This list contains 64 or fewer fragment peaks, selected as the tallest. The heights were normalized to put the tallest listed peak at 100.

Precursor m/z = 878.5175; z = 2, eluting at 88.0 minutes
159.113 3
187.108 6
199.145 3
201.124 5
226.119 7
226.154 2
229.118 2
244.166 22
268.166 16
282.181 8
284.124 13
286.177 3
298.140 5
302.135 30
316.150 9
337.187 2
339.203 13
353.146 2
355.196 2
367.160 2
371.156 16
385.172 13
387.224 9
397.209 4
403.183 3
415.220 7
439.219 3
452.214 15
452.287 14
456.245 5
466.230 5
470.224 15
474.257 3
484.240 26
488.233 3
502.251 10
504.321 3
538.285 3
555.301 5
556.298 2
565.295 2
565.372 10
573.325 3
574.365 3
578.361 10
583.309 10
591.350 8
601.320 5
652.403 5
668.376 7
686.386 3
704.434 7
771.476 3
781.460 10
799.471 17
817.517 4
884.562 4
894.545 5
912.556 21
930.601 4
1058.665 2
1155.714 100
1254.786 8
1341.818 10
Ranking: {"VSDLSVPQLILSFIPK": "99%"}
Elemental formula: C83H138N18O23
Share of listed intensity explained: 66%
Bond coverage: 12 of 15
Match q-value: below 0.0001
Protein match: Cation:dicarboxylase symporter family transporter (GPY51_20555, A0A6L9JTX7)
Protein positions: 160-175
Protein's organism: Photorhabdus laumondii
Observed mass: 1755.020 Da
Order not fixed by the main ion series: V1-S2, F13-I14, P15-K16
Assignments: y10 1155.71, b3 302.14, b5-18 484.24, y2 244.17, internal-PQLI 452.29, internal-PQL 339.20, b3-18 284.12, b6-18 583.31, y10^2 578.36, b5 502.25, y12 1341.82, internal-PQLIL 565.37, internal-SDL 316.15, a4 387.22, y11 1254.79, y5 591.35, b4 415.22, y6 704.43, internal-PQ 226.12, b2 187.11, internal-SDL-18 298.14, internal-PQLILS 652.40, internal-LS 201.12, b6 601.32, y7 817.52, b4-18 397.21, y8 930.60, a6 573.33, internal-SDLS 403.18, a2 159.11, a5 474.26, y4 504.32, y2-18 226.15, internal-DL 229.12, y9 1058.67

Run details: organism=Photorhabdus laumondii. The peptides result from digestion with trypsin. Instrument | Q Exactive.